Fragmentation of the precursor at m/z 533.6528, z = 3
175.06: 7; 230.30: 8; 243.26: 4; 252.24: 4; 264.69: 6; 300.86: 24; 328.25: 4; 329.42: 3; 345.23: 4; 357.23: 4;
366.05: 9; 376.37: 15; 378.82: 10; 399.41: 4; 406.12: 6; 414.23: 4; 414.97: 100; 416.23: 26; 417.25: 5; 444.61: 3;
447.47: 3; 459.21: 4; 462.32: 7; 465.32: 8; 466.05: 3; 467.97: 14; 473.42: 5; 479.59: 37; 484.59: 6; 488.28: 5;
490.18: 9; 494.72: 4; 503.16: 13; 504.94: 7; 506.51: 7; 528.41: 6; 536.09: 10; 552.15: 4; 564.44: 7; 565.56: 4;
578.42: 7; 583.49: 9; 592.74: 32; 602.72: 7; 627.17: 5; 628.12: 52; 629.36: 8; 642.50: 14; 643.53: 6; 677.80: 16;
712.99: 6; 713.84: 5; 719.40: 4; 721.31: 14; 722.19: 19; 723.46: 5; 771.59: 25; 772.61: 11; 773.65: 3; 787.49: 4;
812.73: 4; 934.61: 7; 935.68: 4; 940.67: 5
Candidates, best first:
#1 (tmt)-VRDLDELLAVAR [firm]
Modified residues: a TMT 6/10/11-plex tag on the N-terminus
Calculated monoisotopic mass: 1597.9354 Da
Error: +0.7 ppm
Matched intensity: 56%
Measured neutral mass: 1597.937 Da
Matched peaks: {"175.06": "y(1)", "300.86": "b(3)(2+)", "345.23": "y(3)", "414.97": "b(5)(2+)", "416.23": "y(4)", "417.25": "y(4)+i", "479.59": "b(6)(2+)", "536.09": "b(7)(2+)", "583.49": "b(3)-NH3 or b(8)-H2O(2+)", "592.74": "b(8)(2+)", "628.12": "b(9)(2+)", "642.50": "y(6)", "643.53": "y(6)+i", "677.80": "b(10)(2+)", "712.99": "b(11)(2+)", "771.59": "y(7)", "772.61": "y(7)+i"}

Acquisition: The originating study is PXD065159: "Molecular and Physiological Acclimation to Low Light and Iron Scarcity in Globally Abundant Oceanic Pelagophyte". Material from Pelagomonas calceolata was analysed. Conditions of this sample: strain: CCMP1756; material: cells; medium: Aquil synthetic seawater; mixed conditions: iron replete, deplete and resupply at high and low light, day and night, plus pooled reference; fraction: 3. The protease here was trypsin. Acquired on LTQ Orbitrap Velos with CID. Low-resolution MS/MS; allow 0.5 m/z on fragment masses.